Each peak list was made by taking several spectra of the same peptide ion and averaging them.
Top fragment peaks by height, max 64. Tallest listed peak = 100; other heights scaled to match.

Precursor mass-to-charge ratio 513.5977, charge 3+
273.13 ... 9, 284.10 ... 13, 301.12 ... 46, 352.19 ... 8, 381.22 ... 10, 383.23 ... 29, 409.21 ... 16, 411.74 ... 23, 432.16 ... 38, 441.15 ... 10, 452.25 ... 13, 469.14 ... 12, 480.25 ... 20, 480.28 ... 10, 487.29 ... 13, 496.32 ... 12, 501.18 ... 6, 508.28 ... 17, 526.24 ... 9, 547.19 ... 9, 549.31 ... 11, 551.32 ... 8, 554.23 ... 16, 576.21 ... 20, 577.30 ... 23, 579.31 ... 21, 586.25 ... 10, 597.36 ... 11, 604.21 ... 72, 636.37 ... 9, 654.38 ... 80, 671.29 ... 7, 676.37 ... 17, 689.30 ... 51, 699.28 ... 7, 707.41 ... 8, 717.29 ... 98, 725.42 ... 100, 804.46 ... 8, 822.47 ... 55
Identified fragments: {"y3": 383.23, "y4": 496.32, "y5": 597.36, "y6": 654.38, "y7": 725.42, "y8": 822.47, "y8++": 411.74, "b2": 301.12, "b3": 432.16, "b4": 547.19, "b5": 604.21, "b6": 717.29, "y6-H2O": 636.37, "y7-H2O": 707.41, "y8-H2O": 804.46, "b6-H2O": 699.28, "a2": 273.13, "a5": 576.21, "a6": 689.30, "TIH internal": 352.19, "GTIH internal": 409.21, "HMN(+0.98)G internal": 441.15, "PAGTIH internal": 577.30}
Match: YHMN(+0.98)GLPAGTIHVK [99%]
Molecular formula: C69H107N19O19S
Monoisotopic mass: 1537.7711 Da

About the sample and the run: Taxon: Zea mays. The experiment used CID for fragmentation.